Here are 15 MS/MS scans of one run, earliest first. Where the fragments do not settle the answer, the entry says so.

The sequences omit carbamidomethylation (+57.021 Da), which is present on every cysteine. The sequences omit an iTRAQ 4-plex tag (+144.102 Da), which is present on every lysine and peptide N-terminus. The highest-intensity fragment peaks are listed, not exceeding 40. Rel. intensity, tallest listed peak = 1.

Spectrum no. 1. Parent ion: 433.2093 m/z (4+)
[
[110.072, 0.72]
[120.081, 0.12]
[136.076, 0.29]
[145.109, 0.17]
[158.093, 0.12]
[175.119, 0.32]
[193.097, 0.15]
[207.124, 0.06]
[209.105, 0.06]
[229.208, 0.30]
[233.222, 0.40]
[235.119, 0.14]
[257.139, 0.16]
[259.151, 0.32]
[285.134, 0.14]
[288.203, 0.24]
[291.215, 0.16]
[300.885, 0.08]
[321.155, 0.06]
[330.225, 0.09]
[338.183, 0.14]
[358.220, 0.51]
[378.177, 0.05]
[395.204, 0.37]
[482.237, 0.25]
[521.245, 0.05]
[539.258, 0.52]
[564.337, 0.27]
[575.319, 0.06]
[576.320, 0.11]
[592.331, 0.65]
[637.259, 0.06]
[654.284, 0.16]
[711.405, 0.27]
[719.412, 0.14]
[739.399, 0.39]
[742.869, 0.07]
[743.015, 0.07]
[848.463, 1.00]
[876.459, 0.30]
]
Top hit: NVPHFHAQ(deam)DGSGYR
Est. probability: 0.85
Other possibilities: NVPHFHAQDGSGYR with an M+1 precursor (0.05)
Interpreted peaks, assuming the first: [(175.119, "y1"), (338.183, "y2"), (395.204, "y3"), (482.237, "y4"), (539.258, "y5"), (654.284, "y6"), (259.151, "b1"), (358.220, "b2"), (592.331, "b4"), (739.399, "b5"), (876.459, "b6"), (158.093, "y1-NH3"), (321.155, "y2-NH3"), (378.177, "y3-NH3"), (521.245, "y5-H2O"), (637.259, "y6-NH3"), (330.225, "a2"), (564.337, "a4"), (711.405, "a5"), (848.463, "a6"), (207.124, "internal-PH-CO"), (209.105, "internal-HA"), (235.119, "internal-PH"), (257.139, "internal-HF-CO"), (285.134, "internal-HF"), (110.072, "Imm-H"), (120.081, "Imm-F"), (136.076, "Imm-Y"), (145.109, "whole tag")]

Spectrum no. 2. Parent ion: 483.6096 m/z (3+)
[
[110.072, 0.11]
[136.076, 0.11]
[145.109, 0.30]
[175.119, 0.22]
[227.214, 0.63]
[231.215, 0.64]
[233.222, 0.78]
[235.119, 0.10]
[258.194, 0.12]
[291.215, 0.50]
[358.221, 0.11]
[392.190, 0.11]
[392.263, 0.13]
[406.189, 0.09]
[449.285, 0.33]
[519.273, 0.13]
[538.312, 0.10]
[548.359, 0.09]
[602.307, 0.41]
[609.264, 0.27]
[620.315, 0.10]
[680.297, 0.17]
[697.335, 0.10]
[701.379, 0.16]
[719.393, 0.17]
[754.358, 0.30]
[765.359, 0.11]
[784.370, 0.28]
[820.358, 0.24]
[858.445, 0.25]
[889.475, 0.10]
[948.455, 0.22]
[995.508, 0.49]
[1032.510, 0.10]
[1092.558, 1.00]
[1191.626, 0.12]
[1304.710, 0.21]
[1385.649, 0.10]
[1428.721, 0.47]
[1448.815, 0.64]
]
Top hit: LVPHFEAPTK, carrying a sodium ion in place of a proton (+21.982 Da) at an undetermined site
Est. probability: 0.90
Interpreted peaks: [(291.215, "y1"), (392.263, "y2"), (858.445, "y6"), (995.508, "y7"), (1092.558, "y8"), (1191.626, "y9"), (258.194, "b1"), (889.475, "b6"), (1448.815, "precursor"), (110.072, "Imm-H"), (145.109, "whole tag")]

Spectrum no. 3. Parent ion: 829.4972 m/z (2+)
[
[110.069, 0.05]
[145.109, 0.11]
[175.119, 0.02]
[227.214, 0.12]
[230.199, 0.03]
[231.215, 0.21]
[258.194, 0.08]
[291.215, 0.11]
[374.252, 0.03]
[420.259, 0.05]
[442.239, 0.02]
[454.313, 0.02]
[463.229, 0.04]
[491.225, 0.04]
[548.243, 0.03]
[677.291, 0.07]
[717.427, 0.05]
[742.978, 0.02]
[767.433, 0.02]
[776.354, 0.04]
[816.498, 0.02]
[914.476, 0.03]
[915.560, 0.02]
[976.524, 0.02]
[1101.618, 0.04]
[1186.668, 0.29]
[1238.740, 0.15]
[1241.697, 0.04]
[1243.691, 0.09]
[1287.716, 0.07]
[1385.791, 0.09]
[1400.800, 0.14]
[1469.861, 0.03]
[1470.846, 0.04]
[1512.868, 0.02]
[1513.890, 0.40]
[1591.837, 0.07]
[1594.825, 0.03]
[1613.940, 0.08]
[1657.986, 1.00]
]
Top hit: LITPIFKDEK + a sodium ion in place of a proton (+21.982 Da) (site open)
Est. probability: 0.90
Interpreted peaks: [(291.215, "y1"), (420.259, "y2"), (976.524, "y5"), (1186.668, "y7"), (1287.716, "y8"), (1400.800, "y9"), (258.194, "b1"), (1238.740, "b8"), (454.313, "b3-H2O"), (230.199, "a1"), (1657.986, "precursor"), (145.109, "whole tag")]

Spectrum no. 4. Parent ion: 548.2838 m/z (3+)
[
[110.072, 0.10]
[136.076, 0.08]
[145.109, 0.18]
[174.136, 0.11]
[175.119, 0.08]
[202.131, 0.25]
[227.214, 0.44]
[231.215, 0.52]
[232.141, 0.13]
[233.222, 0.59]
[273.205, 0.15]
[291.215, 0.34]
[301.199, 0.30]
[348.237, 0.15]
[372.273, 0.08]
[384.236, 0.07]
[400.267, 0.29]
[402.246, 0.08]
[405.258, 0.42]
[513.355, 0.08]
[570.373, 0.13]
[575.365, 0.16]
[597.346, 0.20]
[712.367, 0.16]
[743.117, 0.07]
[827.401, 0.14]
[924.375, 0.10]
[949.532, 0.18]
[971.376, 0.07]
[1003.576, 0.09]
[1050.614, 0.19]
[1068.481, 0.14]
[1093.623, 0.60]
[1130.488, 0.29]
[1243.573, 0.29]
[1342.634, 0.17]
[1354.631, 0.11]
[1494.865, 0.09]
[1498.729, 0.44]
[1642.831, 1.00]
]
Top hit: GVVLGMDDDGIGGK and a sodium ion in place of a proton (+21.982 Da), position not fixed by the fragments
Est. probability: 0.90
Interpreted peaks: [(291.215, "y1"), (348.237, "y2"), (405.258, "y3"), (575.365, "y5"), (712.367, "y6"), (827.401, "y7"), (1130.488, "y10"), (1243.573, "y11"), (1342.634, "y12"), (202.131, "b1"), (301.199, "b2"), (400.267, "b3"), (513.355, "b4"), (570.373, "b5"), (1068.481, "b9"), (174.136, "a1"), (273.205, "a2"), (372.273, "a3"), (1642.831, "precursor"), (145.109, "whole tag")]

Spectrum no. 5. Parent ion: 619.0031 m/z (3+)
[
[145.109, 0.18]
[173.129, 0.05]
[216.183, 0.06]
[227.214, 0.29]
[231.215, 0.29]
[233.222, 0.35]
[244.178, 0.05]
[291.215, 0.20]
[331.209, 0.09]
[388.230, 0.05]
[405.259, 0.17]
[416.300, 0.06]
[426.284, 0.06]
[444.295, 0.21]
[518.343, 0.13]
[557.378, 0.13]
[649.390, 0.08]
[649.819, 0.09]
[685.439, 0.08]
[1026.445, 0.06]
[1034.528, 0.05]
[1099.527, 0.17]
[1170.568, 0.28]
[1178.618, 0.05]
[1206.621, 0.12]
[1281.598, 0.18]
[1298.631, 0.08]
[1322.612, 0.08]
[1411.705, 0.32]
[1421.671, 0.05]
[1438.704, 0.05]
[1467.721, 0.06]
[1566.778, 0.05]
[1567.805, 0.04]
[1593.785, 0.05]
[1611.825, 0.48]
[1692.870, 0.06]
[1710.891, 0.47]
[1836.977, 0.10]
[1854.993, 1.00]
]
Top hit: VSIIQAGGANEMLNK, carrying a sodium ion in place of a proton (+21.982 Da) at an undetermined site
Est. probability: 0.90
Interpreted peaks: [(291.215, "y1"), (405.259, "y2"), (518.343, "y3"), (649.390, "y4"), (1099.527, "y9"), (1170.568, "y10"), (1298.631, "y11"), (649.819, "y11^2+"), (1411.705, "y12"), (1611.825, "y14"), (244.178, "b1"), (331.209, "b2"), (444.295, "b3"), (557.378, "b4"), (685.439, "b5"), (1206.621, "b11"), (388.230, "y2-NH3"), (1281.598, "y11-NH3"), (426.284, "b3-H2O"), (216.183, "a1"), (416.300, "a3"), (1854.993, "precursor"), (145.109, "whole tag")]

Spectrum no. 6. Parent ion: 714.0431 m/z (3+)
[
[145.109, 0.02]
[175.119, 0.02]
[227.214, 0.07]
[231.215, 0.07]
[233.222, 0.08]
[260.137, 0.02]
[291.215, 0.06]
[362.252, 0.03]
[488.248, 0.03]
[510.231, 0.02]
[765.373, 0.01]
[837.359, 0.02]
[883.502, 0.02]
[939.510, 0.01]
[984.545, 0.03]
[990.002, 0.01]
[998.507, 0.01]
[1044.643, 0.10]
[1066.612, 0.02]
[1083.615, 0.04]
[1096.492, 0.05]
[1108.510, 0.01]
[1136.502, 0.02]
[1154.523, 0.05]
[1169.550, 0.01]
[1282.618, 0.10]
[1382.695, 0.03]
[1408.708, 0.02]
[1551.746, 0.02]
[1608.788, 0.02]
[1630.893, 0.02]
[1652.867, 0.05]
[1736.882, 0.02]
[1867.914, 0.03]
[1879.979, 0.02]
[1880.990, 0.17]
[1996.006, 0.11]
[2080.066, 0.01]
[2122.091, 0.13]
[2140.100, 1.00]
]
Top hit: DLDETQLDALRDQVAK, carrying a sodium ion in place of a proton (+21.982 Da) at an undetermined site
Est. probability: 0.40
Interpreted peaks: [(291.215, "y1"), (362.252, "y2"), (1044.643, "y8"), (1652.867, "y13"), (1880.990, "y15"), (260.137, "b1"), (488.248, "b3"), (1096.492, "b8"), (1551.746, "b12"), (2140.100, "precursor"), (145.109, "whole tag")]

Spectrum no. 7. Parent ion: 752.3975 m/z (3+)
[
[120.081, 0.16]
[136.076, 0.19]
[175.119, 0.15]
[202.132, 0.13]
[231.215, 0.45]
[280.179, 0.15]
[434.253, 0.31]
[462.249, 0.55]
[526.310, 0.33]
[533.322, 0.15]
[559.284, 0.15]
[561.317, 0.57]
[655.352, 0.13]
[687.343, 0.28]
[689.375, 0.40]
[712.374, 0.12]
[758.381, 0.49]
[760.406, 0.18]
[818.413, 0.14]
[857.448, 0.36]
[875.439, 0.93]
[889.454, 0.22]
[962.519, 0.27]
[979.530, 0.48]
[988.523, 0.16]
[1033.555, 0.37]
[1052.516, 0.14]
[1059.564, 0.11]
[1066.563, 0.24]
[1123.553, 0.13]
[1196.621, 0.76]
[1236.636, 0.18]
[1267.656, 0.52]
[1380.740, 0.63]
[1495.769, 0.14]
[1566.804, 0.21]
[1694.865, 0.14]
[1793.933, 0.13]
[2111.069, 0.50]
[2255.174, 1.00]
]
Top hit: AVEDAGAVFAISPGLHESLAR with an M+1 precursor
Est. probability: 0.90
Interpreted peaks: [(175.119, "y1"), (712.374, "y6"), (979.530, "y9"), (1066.563, "y10"), (559.284, "b4"), (687.343, "b6"), (758.381, "b7"), (857.448, "b8"), (1793.933, "y18-NH3"), (120.081, "Imm-F")]

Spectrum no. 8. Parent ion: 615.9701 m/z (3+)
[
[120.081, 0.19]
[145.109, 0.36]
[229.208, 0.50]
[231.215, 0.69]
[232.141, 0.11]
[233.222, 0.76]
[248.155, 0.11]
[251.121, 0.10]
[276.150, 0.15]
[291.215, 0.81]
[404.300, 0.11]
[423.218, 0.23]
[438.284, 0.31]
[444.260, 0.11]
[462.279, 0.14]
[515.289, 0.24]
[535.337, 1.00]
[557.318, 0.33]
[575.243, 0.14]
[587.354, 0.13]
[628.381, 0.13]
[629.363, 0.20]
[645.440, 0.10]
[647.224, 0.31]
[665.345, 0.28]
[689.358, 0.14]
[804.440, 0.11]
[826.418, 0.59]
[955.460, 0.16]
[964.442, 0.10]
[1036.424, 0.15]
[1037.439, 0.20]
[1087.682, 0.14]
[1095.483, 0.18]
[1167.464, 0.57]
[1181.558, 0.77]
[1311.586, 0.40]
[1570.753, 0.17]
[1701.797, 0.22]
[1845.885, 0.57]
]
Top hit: MFIEPEEPGDPFK and a sodium ion in place of a proton (+21.982 Da), position not fixed by the fragments
Est. probability: 0.90
Interpreted peaks: [(291.215, "y1"), (438.284, "y2"), (535.337, "y3"), (804.440, "y6"), (955.460, "y7"), (1181.558, "y9"), (1570.753, "y12"), (276.150, "b1"), (423.218, "b2"), (665.345, "b4"), (248.155, "a1"), (1845.885, "precursor"), (120.081, "Imm-F"), (145.109, "whole tag")]

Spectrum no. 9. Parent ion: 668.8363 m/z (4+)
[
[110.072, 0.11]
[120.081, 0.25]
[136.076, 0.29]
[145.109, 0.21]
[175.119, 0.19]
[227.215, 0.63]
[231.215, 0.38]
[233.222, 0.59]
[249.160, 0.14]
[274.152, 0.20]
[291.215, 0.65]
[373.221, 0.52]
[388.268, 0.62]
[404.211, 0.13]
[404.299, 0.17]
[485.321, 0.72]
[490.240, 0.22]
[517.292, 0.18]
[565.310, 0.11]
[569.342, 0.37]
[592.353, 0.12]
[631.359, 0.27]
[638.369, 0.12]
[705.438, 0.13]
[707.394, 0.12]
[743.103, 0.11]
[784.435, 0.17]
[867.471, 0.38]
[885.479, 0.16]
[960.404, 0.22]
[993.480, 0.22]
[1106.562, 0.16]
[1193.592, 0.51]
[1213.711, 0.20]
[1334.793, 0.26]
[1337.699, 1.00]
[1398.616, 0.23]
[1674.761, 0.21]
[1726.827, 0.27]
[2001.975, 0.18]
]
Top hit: EVPVSQTIYIEADDFAENPPK with a sodium ion in place of a proton (+21.982 Da); the site is not settled
Est. probability: 0.90
Interpreted peaks: [(291.215, "y1"), (388.268, "y2"), (485.321, "y3"), (1398.616, "y11"), (1674.761, "y13"), (274.152, "b1"), (373.221, "b2"), (569.342, "b4"), (784.435, "b6"), (885.479, "b7"), (1726.827, "b14"), (638.369, "b5-H2O"), (867.471, "b7-H2O"), (120.081, "Imm-F"), (136.076, "Imm-Y"), (145.109, "whole tag")]

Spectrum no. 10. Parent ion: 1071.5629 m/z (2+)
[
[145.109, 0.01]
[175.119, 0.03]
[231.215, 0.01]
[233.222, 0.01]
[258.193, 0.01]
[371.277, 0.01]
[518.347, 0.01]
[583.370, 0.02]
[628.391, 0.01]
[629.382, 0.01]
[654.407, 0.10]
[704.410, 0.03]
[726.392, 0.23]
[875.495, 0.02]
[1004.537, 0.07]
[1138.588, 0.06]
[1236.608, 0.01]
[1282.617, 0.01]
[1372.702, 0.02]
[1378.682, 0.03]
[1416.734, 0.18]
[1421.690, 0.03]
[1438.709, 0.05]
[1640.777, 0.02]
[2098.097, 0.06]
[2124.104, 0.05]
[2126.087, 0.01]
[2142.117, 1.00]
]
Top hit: LLFADPTVDESTGQITLR with a sodium ion in place of a proton (+21.982 Da) (unlocalised)
Est. probability: 0.40
Interpreted peaks: [(175.119, "y1"), (875.495, "y8"), (1004.537, "y9"), (1416.734, "y13"), (258.193, "b1"), (371.277, "b2"), (518.347, "b3"), (726.392, "b5"), (1138.588, "b9"), (1640.777, "b14"), (2142.117, "precursor"), (145.109, "whole tag")]

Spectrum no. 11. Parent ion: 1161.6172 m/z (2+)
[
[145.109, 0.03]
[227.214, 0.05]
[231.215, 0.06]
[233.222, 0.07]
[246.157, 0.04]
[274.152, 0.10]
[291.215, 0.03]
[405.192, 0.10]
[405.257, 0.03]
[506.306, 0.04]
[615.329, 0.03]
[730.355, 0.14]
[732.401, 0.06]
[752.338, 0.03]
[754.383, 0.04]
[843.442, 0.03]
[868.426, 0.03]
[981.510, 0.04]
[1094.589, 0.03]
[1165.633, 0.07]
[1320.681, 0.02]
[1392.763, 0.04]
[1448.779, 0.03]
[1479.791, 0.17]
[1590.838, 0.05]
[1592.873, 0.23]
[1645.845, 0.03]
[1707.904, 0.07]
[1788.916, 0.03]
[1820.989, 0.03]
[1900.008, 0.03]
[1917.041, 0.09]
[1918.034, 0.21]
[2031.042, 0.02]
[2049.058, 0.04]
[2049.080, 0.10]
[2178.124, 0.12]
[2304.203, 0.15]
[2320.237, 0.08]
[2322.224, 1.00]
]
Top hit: EMPLDISNIAILNPETNK, carrying a sodium ion in place of a proton (+21.982 Da) at an undetermined site
Est. probability: 0.90
Interpreted peaks: [(291.215, "y1"), (405.257, "y2"), (506.306, "y3"), (754.383, "y5"), (868.426, "y6"), (981.510, "y7"), (1094.589, "y8"), (1165.633, "y9"), (1392.763, "y11"), (1479.791, "y12"), (1592.873, "y13"), (1707.904, "y14"), (1820.989, "y15"), (1918.034, "y16"), (2049.080, "y17"), (274.152, "b1"), (405.192, "b2"), (615.329, "b4"), (730.355, "b5"), (843.442, "b6"), (246.157, "a1"), (2322.224, "precursor"), (145.109, "whole tag")]

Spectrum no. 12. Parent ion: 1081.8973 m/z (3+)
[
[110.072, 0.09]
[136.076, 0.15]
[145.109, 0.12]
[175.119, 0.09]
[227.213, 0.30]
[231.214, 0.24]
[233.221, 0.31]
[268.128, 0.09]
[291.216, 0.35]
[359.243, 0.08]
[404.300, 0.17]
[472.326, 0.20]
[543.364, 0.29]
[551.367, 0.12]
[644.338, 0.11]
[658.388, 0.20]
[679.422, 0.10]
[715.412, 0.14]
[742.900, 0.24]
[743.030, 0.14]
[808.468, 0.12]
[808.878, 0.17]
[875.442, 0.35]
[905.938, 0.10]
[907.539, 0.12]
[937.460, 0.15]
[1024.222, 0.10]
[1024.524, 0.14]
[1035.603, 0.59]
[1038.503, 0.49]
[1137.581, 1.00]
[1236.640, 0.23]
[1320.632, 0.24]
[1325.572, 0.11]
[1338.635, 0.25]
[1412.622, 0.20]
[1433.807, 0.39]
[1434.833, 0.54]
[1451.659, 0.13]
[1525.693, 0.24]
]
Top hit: TLLAN(deam)GCYVVAEGANMPSTLGAVEQFIK with an M+1 precursor
Est. probability: 0.90
Interpreted peaks: [(291.216, "y1"), (404.300, "y2"), (551.367, "y3"), (679.422, "y4"), (808.468, "y5"), (907.539, "y6"), (1035.603, "y8"), (1433.807, "y12"), (359.243, "b2"), (472.326, "b3"), (543.364, "b4"), (658.388, "b5"), (715.412, "b6"), (875.442, "b7"), (1038.503, "b8"), (1137.581, "b9"), (1236.640, "b10"), (136.076, "Imm-Y"), (145.109, "whole tag")]

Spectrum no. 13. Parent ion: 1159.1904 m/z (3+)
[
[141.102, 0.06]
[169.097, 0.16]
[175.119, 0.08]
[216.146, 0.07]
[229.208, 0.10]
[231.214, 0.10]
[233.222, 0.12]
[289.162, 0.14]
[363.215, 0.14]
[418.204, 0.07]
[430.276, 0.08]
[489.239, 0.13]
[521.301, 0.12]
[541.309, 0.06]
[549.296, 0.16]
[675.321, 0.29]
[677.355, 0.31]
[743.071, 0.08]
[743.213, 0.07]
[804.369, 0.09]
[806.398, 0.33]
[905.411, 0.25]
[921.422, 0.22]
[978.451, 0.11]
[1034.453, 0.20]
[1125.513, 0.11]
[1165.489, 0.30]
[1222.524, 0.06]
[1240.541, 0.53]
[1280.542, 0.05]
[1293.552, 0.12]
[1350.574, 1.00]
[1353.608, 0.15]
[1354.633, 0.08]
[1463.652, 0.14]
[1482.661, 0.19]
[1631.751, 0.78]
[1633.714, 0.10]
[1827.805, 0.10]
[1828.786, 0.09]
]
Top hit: AFWQEN(deam)GFDIESEEPAIGQM(ox)ETEWAENR with an M+1 precursor
Est. probability: 0.90
Interpreted peaks: [(175.119, "y1"), (289.162, "y2"), (418.204, "y3"), (489.239, "y4"), (675.321, "y5"), (804.369, "y6"), (905.411, "y7"), (1034.453, "y8"), (216.146, "b1"), (363.215, "b2"), (549.296, "b3"), (677.355, "b4"), (806.398, "b5"), (921.422, "b6"), (978.451, "b7"), (1125.513, "b8"), (1240.541, "b9"), (1482.661, "b11"), (1222.524, "b9-H2O"), (521.301, "a3"), (141.102, "internal-PA-CO"), (169.097, "internal-PA")]

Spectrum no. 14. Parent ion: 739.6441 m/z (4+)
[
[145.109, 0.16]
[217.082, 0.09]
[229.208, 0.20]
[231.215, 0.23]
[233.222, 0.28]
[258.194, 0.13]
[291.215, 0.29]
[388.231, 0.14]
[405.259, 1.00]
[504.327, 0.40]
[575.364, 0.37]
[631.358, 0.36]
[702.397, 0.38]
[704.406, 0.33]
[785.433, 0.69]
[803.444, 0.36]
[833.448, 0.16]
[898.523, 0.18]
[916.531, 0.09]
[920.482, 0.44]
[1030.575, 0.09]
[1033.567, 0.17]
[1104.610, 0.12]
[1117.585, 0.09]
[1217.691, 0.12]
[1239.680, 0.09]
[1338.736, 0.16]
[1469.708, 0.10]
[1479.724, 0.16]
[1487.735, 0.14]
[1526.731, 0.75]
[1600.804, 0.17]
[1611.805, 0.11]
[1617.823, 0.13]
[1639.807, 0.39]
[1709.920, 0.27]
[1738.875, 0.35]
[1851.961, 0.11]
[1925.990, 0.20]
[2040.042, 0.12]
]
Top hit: LFPEATLNSEGSNIVLALSEEAVNK with a sodium ion in place of a proton (+21.982 Da) (unlocalised)
Est. probability: 0.90
Interpreted peaks: [(291.215, "y1"), (504.327, "y3"), (575.364, "y4"), (704.406, "y5"), (833.448, "y6"), (920.482, "y7"), (1033.567, "y8"), (1104.610, "y9"), (1217.691, "y10"), (1925.990, "y17"), (2040.042, "y18"), (258.194, "b1"), (405.259, "b2"), (631.358, "b4"), (702.397, "b5"), (803.444, "b6"), (916.531, "b7"), (1030.575, "b8"), (1526.731, "b13"), (1639.807, "b14"), (1738.875, "b15"), (1851.961, "b16"), (388.231, "y2-NH3"), (785.433, "b6-H2O"), (898.523, "b7-H2O"), (1611.805, "a14"), (217.082, "internal-SE"), (145.109, "whole tag")]

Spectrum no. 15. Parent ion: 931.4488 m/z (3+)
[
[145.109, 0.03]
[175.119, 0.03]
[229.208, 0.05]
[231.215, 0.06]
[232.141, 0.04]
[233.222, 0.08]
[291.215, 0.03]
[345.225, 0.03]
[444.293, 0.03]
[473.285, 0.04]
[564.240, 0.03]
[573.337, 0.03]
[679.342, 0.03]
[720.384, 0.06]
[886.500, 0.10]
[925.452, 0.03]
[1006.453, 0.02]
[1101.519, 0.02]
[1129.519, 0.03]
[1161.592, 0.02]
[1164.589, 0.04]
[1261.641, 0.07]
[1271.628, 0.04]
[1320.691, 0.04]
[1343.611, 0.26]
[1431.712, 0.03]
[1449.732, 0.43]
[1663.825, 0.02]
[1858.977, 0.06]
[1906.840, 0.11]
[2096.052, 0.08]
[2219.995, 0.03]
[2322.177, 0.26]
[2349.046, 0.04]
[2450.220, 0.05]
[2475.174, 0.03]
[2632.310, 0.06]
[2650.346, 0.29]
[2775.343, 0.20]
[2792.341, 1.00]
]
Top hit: LYEEIGEEVDERYDAIEEVLGR + a sodium ion in place of a proton (+21.982 Da) (site open)
Est. probability: 0.90
Interpreted peaks: [(175.119, "y1"), (232.141, "y2"), (345.225, "y3"), (444.293, "y4"), (573.337, "y5"), (886.500, "y8"), (1164.589, "y10"), (1320.691, "y11"), (1449.732, "y12"), (1663.825, "y14"), (679.342, "b4"), (1129.519, "b8"), (1343.611, "b10"), (1906.840, "b14"), (2219.995, "b17"), (2349.046, "b18"), (1431.712, "y12-H2O"), (1101.519, "a8"), (925.452, "precursor-H2O^3+"), (2792.341, "precursor"), (564.240, "internal-DERY"), (145.109, "whole tag")]

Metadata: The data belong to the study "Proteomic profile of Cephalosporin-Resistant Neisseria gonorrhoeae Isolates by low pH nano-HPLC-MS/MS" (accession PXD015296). The sample was taken from Neisseria gonorrhoeae. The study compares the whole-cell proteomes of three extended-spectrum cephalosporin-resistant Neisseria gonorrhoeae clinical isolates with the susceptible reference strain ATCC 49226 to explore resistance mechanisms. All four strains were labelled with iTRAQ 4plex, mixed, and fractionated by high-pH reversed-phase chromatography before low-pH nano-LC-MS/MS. Conditions of this sample: material: cells; medium: GC agar; time: 20 h growth; extract: whole-cell lysate, tryptic peptides; itraq channels: reference strain ATCC 49226 (114) and three cephalosporin-resistant clinical isolates (115, 116, 117). For digestion, trypsin was used. The measurements were made on Q Exactive.